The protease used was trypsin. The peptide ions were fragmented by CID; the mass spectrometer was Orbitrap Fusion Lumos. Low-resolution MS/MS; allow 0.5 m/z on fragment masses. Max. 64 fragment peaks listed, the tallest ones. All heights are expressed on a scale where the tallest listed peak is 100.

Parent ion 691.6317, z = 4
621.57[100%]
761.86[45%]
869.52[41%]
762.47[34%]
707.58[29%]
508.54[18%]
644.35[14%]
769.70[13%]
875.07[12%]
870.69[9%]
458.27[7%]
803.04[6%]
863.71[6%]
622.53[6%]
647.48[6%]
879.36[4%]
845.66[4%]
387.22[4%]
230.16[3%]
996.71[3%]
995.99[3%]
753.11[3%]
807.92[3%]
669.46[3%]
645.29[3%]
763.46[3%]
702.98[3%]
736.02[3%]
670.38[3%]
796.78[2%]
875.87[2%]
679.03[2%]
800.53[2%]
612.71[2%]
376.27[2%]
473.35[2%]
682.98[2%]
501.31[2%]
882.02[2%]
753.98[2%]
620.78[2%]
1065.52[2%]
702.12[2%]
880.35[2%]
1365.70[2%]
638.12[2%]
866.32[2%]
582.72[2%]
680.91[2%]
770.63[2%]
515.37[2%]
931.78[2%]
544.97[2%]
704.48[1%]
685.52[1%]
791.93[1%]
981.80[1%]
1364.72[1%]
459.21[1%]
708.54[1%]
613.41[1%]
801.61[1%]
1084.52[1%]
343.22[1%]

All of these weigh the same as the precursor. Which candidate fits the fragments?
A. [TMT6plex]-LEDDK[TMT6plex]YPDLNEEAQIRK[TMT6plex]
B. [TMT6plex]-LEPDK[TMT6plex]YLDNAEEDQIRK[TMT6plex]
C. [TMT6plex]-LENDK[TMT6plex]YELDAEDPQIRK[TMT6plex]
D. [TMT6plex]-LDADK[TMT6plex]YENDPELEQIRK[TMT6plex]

The answer is D, [TMT6plex]-LDADK[TMT6plex]YENDPELEQIRK[TMT6plex]. Matching the b and y ions to the spectrum gives 8 for A, 7 for B, 10 for C and 23 for D.

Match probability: 99%
What each peak is: y8^2+ (621.57); b9^2+ (761.86); y13^3+ (707.58); y6^2+ (508.54); b4 (644.35); y15^3+ (769.70); b11^2+ (875.07); b2 (458.27); b7^2+ (647.48); y4^2+ (387.22); b13^2+ (995.99); y16^3+ (807.92); b4 M+1 (645.29); y10^2+ (736.02); y9^2+ (679.03); y11^2+ (800.53); y1 (376.27); y12^2+ (882.02); b2 M+1 (459.21)